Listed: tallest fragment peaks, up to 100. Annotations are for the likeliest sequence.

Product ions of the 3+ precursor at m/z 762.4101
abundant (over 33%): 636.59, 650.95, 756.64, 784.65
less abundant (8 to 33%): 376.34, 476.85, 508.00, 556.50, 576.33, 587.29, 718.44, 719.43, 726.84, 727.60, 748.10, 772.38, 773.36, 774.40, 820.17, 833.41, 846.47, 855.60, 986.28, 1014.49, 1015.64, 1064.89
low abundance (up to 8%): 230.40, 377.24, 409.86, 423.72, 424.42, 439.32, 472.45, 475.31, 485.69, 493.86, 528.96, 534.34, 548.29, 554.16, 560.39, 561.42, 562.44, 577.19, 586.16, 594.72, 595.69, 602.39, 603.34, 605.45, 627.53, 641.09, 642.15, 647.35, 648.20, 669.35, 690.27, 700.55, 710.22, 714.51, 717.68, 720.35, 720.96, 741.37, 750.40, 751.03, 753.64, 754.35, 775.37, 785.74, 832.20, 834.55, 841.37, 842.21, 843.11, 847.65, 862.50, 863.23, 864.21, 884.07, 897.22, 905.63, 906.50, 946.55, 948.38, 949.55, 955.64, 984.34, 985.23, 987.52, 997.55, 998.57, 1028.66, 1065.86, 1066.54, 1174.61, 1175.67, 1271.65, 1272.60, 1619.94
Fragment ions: 376.34 is y1+, 475.31 is y2+, 576.33 is y3+, 647.35 is y4+, 718.44 is y5+, 833.41 is y6+, 948.38 is y7+, 1174.61 is y9+, 1271.65 is y10+, 636.59 is y10++, 602.39 is b3+, 846.47 is b5+, 423.72 is b5++, 1014.49 is b7+, 508.00 is b7++, 556.50 is b8++, 669.35 is b10++, 726.84 is b11++, 784.65 is b12++, 820.17 is b13++, 855.60 is b14++, 955.64 is b16++, 997.55 is b7-NH3+, 756.64 is precursor-H2O+++, 377.24 is y1+ isotope, 577.19 is y3+ isotope, 603.34 is b3+ isotope, 648.20 is y4+ isotope, 719.43 is y5+ isotope, 834.55 is y6+ isotope, 847.65 is b5+ isotope, 949.55 is y7+ isotope, 998.57 is b7-NH3+ isotope, 1015.64 is b7+ isotope, 1175.67 is y9+ isotope, 1272.60 is y10+ isotope
Proposed sequence: [TMT6plex]-RSEPFPAPPEDDAATVK[TMT6plex] - very high
Elemental formula: C96[13C]8H163N23[15N]2O32
Error: -0.9 ppm
Share of listed intensity explained: 58%
Bond coverage: 11 of 16
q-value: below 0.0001
Source protein: Katanin p80 WD40 repeat-containing subunit B1 (Katnb1, Q8BG40)
Location: 399-415
Taxon: Mus musculus
Observed mass: 2284.208 Da
Stretches of unproven order: R1-E3, P4-F5, P6-A7, P9-E10

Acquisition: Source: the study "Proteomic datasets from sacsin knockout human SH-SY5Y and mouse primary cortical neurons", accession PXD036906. The sample was prepared from Mus musculus. Cleaved with trypsin. The peptide ions were fragmented by CID. Fragment m/z values are accurate only to about 0.5.